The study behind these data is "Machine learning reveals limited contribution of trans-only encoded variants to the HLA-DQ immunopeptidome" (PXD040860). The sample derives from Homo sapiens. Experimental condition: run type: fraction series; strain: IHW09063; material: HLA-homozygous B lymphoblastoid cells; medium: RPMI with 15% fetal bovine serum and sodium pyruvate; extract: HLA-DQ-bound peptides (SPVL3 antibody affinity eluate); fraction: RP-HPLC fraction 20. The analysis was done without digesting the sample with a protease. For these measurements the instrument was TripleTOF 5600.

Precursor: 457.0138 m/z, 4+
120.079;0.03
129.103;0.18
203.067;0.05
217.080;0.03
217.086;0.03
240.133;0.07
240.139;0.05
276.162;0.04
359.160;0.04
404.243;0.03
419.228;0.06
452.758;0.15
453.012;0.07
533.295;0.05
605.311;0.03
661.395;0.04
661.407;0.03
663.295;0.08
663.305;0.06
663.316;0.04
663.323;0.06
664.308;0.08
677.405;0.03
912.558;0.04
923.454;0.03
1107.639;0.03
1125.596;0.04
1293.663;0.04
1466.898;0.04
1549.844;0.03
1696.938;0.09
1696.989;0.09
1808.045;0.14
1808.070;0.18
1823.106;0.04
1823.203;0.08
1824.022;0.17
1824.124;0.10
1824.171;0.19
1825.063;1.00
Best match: KDDIFRIYIKEKKE [near certain]
Molecular formula: C84H137N21O24
Precursor mass error: +6.3 ppm
Explained intensity: 45%
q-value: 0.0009
Protein: Sequestosome-1 (SQSTM1, Q13501)
Protein positions: 91-104
Protein's organism: Homo sapiens
Neutral mass: 1824.026 Da
Stretches of unproven order: F5-I9, K13-E14
Peaks accounted for: imm. F at 120.079, y2+ at 276.162, b3+ at 359.160, y3+ at 404.243, p-NH3++++ at 452.758, p-NH3++++ isotope at 453.012, y4+ at 533.295, y5+ at 661.395, y10++ at 677.405, y11+ at 1466.898, b12+ at 1549.844, y13+ at 1696.938, p+ at 1825.063